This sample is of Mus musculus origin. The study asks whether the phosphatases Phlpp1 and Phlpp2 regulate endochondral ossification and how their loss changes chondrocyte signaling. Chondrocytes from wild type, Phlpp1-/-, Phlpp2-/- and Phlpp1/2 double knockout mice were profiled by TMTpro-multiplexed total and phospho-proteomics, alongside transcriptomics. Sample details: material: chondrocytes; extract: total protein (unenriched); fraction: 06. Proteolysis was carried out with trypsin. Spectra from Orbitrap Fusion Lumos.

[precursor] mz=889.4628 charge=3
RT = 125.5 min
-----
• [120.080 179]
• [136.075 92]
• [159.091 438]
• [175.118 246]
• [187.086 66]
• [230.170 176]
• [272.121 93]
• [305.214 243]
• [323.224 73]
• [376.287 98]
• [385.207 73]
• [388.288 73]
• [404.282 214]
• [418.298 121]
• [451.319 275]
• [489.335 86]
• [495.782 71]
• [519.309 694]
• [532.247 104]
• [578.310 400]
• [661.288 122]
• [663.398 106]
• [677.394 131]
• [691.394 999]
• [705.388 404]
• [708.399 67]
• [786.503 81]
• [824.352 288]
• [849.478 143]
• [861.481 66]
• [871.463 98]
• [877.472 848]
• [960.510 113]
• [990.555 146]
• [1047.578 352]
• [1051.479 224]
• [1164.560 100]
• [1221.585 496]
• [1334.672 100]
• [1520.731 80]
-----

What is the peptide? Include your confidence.
[TMTpro]-GSELWLGVDALGLNIYEQNDR [near certain]

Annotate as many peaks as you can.
691.394: b4+, 877.472: b5+, 1221.585: y10+, 159.091: Imm-W, 578.310: b3+, 1047.578: b7+, 824.352: y6+, 175.118: y1+, 305.214: cleaved tag, 1051.479: y8+, 990.555: b6+, 849.478: a5+, 661.288: y5+, 663.398: a4+, 532.247: y4+, 1334.672: y11+, 1164.560: y9+, 272.121: int. GVD, 136.075: Imm-Y, 1520.731: y13+, 385.207: int. LGVD

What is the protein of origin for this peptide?
Moesin (Msn, P26041), residues 213 to 233.